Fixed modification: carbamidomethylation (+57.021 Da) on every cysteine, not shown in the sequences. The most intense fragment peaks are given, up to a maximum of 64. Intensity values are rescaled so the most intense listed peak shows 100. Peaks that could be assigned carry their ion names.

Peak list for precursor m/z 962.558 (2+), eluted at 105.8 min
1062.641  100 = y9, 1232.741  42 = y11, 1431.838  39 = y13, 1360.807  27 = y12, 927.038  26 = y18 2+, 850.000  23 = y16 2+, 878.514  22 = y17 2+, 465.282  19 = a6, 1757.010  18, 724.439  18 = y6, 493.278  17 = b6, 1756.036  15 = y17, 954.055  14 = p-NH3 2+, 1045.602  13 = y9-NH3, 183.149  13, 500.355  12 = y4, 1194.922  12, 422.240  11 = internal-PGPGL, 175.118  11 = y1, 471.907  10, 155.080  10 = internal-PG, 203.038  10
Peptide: APGPGLAQGLPQLHSLVLR
Probability correct: 99%
PTMs: none
Elemental formula: C87H146N26O23
Calculated monoisotopic mass: 1923.1054 Da
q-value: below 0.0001
Observed mass: 1923.101 Da

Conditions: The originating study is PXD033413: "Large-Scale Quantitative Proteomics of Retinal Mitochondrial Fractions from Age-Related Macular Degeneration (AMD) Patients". Material from Homo sapiens was analysed. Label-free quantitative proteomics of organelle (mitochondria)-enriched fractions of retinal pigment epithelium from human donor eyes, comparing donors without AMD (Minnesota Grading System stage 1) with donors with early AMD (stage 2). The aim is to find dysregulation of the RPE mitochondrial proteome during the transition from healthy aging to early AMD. Recorded for this sample: material: retinal pigment epithelium, organelle-enriched fraction; clinical group: no AMD (Minnesota Grading System stage 1). Peptides were produced with trypsin as the protease. The peptides were measured on Orbitrap Fusion Lumos.